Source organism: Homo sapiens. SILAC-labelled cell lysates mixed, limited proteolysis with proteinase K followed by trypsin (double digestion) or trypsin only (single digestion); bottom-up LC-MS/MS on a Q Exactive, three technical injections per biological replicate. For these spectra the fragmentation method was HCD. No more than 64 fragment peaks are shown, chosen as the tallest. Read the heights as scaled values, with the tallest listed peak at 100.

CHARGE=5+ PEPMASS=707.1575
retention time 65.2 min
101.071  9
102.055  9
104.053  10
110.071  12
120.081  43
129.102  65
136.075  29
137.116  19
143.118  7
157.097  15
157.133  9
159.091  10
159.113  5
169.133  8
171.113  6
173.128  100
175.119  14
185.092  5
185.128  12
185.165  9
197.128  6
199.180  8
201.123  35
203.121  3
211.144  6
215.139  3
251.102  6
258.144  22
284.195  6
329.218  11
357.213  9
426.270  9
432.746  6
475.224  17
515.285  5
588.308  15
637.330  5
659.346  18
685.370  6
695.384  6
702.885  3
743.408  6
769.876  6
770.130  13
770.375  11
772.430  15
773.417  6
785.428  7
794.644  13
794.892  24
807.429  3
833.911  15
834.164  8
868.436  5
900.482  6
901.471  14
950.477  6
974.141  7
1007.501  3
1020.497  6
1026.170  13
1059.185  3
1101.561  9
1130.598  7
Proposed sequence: SIGVVGTAEDNRSHSAHFFEFLTKELALGQDR
Estimated probability: 90%
Modified residues: none
Calculated monoisotopic mass: 3530.7542 Da
Precursor error: -0.9 ppm
Bond coverage: 12 of 31
Precursor neutral mass: 3530.751 Da
Peak annotations: a2 = 173.128, internal GV-28 = 129.102, imm(F) = 120.081, b2 = 201.123, b3 = 258.144, y6 = 659.346, y4 = 475.224, y5 = 588.308, internal GV = 157.097, y7 = 772.430, y8 = 901.471, y1 = 175.119, y27^3 = 1026.170, imm(H) = 110.071, internal LA = 185.128, a4 = 329.218, imm(E) = 102.055, internal LA-28 = 157.133, imm(Q) = 101.071, b4 = 357.213, internal IG-28 = 143.118, internal LT-18 = 197.128, internal IG = 171.113, y9^2 = 515.285, y22^3 = 868.436, internal LT = 215.139, y28^3 = 1059.185